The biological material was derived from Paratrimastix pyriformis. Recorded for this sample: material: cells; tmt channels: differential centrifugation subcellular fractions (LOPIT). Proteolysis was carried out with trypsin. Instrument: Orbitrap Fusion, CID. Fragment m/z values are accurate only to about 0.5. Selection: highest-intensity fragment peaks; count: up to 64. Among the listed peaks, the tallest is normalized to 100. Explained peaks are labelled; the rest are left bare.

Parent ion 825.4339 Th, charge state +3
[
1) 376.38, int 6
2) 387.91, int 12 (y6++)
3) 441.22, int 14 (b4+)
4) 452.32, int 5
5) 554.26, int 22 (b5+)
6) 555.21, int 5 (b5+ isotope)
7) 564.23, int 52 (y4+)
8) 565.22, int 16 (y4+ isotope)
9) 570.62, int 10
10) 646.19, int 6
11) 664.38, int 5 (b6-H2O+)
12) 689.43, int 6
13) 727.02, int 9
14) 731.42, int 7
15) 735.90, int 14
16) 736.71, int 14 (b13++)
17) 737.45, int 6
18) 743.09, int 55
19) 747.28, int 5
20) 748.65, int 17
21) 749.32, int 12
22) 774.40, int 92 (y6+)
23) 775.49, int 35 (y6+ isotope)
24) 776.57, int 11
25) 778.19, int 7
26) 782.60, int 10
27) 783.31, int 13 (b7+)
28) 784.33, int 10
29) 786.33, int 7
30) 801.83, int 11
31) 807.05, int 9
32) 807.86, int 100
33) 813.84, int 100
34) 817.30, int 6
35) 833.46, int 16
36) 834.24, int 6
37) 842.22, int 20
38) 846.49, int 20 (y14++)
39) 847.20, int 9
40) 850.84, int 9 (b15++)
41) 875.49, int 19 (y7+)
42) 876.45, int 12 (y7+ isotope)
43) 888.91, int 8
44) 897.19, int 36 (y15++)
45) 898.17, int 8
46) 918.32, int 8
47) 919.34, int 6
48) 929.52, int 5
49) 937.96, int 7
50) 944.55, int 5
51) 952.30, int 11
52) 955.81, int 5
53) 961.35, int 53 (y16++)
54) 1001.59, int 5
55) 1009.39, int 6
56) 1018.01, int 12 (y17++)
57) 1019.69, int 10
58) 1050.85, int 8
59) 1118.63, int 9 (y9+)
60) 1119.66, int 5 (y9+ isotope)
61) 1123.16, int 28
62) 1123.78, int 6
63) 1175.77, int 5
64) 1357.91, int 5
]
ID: [+42.0106]-STPLLQTPLSLYDQTPLPYER
Certainty: 90%
Molecular formula: C113H176N26O36 | Theoretical neutral mass: 2473.2741 Da | Precursor error: +2.3 ppm | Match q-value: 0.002 | Measured neutral mass: 2473.280 Da | Residues the ladder does not order: S1-L4, P8-Y12, P16-L17, P18-R21